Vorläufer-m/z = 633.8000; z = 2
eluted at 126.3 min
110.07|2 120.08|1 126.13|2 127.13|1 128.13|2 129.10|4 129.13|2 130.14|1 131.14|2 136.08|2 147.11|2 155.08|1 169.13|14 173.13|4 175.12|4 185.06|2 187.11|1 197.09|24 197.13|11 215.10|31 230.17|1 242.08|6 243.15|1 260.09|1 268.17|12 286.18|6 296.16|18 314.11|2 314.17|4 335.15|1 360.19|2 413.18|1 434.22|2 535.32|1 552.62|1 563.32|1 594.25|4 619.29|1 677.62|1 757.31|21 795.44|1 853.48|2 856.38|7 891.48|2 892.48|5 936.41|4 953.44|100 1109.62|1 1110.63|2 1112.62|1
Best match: [+42.0106]-ATVPVYC[+57.0215]VC[+57.0215]R, probability 90%
Modified residues: acetylation on the N-terminus, carbamidomethylation on C7 and carbamidomethylation on C9
Mass error: -3.3 ppm
Explained intensity: 78%
Bond coverage: 8 of 9
Source protein: Lysine-specific demethylase PHF2 (PHF2, O75151)
Protein positions: 2-11
Order not fixed by the main ion series: A1-T2
What each peak is: 136.08 (imm(Y)); 169.13 (internal VP-28); 175.12 (y(1)); 187.11 (a(2)); 197.09 (b(2)-18); 197.13 (internal VP); 215.10 (b(2)); 286.18 (a(3)); 296.16 (b(3)-18); 314.17 (b(3)); 335.15 (y(2)); 360.19 (internal PVY); 434.22 (y(3)); 594.25 (y(4)); 619.29 (internal PVYC[+57.0215]V); 757.31 (y(5)); 856.38 (y(6)); 936.41 (y(7)-17); 953.44 (y(7))

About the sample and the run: The sample originates from Homo sapiens. Sample conditions: strain: HEK293T; material: cells; method: Q Exactive, data-dependent MS/MS. Digestion protease: trypsin. MS/MS fragmentation: HCD.